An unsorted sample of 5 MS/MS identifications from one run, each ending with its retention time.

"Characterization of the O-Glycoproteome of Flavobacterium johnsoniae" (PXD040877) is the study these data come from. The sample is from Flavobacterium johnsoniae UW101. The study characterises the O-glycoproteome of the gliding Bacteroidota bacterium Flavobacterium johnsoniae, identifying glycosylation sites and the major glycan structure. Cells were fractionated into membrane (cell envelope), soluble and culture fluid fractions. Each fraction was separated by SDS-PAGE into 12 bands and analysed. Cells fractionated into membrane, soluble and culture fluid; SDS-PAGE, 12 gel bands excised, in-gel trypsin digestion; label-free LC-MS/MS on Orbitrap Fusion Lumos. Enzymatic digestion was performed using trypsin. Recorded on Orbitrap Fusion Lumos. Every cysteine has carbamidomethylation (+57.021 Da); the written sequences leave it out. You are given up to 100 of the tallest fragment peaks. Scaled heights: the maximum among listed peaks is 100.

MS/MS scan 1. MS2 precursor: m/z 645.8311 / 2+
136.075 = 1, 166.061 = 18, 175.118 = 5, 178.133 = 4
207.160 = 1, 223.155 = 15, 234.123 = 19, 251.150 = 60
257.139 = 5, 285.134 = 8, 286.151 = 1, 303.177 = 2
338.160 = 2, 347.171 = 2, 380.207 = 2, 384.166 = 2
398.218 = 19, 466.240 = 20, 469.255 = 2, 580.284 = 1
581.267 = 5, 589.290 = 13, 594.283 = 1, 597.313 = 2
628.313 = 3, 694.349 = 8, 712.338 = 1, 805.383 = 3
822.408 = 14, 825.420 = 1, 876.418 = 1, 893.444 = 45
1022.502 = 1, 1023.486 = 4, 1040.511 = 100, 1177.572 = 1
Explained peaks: 136.075 = imm(Y); 175.118 = y1; 223.155 = a2; 251.150 = b2; 257.139 = int. HF-28; 285.134 = int. HF; 286.151 = y2-17; 303.177 = y2; 347.171 = int. FAQ; 380.207 = b3-18; 398.218 = b3; 466.240 = y3; 469.255 = b4; 580.284 = b5-17; 581.267 = y4; 589.290 = y9^2; 597.313 = b5; 694.349 = y5; 805.383 = y6-17; 822.408 = y6; 825.420 = b7; 876.418 = y7-17; 893.444 = y7; 1022.502 = y8-18; 1023.486 = y8-17; 1040.511 = y8; 1177.572 = y9
Suggested sequence: LHFAQLDYQR (99%)
RT (min): 31.3

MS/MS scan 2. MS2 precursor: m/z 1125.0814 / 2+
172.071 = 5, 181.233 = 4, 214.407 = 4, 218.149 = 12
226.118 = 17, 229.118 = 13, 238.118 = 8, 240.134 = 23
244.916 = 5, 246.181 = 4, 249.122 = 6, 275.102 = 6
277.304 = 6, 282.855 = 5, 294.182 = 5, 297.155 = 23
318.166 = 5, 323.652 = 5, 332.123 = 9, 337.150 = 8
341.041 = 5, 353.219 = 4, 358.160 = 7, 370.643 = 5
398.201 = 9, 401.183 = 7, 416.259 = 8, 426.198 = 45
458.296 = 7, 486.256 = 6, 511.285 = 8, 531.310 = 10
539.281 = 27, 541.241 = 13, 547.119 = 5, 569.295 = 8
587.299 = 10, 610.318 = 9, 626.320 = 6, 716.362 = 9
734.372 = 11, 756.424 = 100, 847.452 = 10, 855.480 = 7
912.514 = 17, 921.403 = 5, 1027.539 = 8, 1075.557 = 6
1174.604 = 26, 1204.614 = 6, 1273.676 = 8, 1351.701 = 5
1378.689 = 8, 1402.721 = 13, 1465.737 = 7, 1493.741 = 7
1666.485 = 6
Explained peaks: 218.149 = y2; 226.118 = int. PQ; 229.118 = b2; 249.122 = int. TF; 297.155 = int. PQA; 358.160 = b3; 426.198 = int. PQAE; 486.256 = b4; 531.310 = y5; 539.281 = int. PQAEI; 569.295 = b5-18; 587.299 = b5; 610.318 = int. PQAEIA; 716.362 = b6-18; 734.372 = b6; 756.424 = y7; 847.452 = b7; 855.480 = y8; 912.514 = y9; 1027.539 = y10; 1075.557 = b9; 1174.604 = y11; 1204.614 = b10-18; 1273.676 = y12; 1402.721 = y13; 1493.741 = b13
Suggested sequence: LDEKTFLEVFDGVPQAEIAK (99%)
RT (min): 50.2

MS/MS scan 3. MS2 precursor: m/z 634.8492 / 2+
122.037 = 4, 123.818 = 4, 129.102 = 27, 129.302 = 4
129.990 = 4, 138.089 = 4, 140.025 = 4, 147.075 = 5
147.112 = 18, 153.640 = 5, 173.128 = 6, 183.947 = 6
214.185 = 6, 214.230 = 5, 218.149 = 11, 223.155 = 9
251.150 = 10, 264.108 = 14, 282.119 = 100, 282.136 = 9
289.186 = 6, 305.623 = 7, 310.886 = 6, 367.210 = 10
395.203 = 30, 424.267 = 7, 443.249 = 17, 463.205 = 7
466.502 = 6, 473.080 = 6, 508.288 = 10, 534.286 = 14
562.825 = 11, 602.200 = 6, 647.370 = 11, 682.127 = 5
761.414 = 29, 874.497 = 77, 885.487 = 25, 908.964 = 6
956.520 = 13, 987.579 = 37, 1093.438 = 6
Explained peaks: 129.102 = y1-18; 147.112 = y1; 218.149 = y2; 223.155 = int. HI-28; 251.150 = int. HI; 264.108 = b3-18; 282.119 = b3; 289.186 = y3; 367.210 = a4; 395.203 = b4; 508.288 = b5; 534.286 = y6; 562.825 = y11^2; 647.370 = y7; 761.414 = y8; 874.497 = y9; 987.579 = y10
Suggested sequence: SGHIINIGSTAAK (99%)
RT (min): 26.0

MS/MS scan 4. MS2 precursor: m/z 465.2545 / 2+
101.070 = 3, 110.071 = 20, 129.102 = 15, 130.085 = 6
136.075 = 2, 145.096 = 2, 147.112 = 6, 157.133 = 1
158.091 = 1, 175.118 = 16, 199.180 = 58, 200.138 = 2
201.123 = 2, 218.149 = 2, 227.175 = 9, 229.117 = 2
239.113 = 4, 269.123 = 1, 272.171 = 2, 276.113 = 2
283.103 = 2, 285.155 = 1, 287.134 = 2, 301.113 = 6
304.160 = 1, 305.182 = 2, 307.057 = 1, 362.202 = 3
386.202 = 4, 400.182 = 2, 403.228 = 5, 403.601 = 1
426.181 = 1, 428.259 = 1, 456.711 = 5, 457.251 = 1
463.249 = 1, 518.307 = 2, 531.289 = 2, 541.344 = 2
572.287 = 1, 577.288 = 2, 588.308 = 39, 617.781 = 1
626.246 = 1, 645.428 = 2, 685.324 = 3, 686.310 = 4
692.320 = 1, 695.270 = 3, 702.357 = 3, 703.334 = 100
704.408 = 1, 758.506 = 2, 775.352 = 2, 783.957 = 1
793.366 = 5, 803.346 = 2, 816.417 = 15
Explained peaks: 101.070 = imm(Q); 158.091 = y1-17; 175.118 = y1; 199.180 = a2; 201.123 = int. ID-28; 227.175 = b2; 229.117 = int. ID; 285.155 = int. GQV; 287.134 = y2-17; 301.113 = int. DGQ; 304.160 = y2; 386.202 = y3-17; 400.182 = int. DGQV; 403.228 = y3; 531.289 = y4; 588.308 = y5; 685.324 = y6-18; 686.310 = y6-17; 703.334 = y6; 816.417 = y7
Suggested sequence: LIDGQVER (99%)
RT (min): 24.7

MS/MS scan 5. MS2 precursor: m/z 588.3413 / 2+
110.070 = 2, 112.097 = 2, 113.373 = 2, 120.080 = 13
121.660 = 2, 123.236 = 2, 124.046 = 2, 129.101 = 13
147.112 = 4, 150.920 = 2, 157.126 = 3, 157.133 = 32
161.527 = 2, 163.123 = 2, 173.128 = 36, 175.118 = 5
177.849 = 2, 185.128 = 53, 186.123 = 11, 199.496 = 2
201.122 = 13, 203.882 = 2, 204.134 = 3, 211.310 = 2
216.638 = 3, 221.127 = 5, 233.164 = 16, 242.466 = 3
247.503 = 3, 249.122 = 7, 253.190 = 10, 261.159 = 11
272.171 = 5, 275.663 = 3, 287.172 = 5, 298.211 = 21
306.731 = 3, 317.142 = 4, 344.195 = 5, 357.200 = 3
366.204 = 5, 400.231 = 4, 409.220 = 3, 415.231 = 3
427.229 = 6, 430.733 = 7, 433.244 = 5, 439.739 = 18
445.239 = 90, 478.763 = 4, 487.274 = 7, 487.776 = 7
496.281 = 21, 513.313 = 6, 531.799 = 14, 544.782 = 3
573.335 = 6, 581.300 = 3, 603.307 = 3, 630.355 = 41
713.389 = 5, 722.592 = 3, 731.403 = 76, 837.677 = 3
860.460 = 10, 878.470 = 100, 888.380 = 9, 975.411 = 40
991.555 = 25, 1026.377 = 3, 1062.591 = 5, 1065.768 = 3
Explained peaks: 120.080 = imm(F); 129.101 = y1-18; 147.112 = y1; 157.133 = a2; 185.128 = b2; 186.123 = y2-18; 204.134 = y2; 221.127 = int. FT-28; 233.164 = int. IF-28; 249.122 = int. FT; 261.159 = int. IF; 287.172 = y6^2; 298.211 = b3; 357.200 = y8-18^2; 366.204 = y8^2; 427.229 = y5-18; 430.733 = y9-18^2; 433.244 = int. AIFT; 439.739 = y9^2; 445.239 = y5; 487.274 = y10-18^2; 487.776 = y10-18^2 M+1; 496.281 = y10^2; 531.799 = y11^2; 573.335 = y6; 630.355 = y7; 713.389 = y8-18; 731.403 = y8; 860.460 = y9-18; 878.470 = y9; 991.555 = y10; 1062.591 = y11
Suggested sequence: LAIFTGKPGSGK (99%)
RT (min): 27.7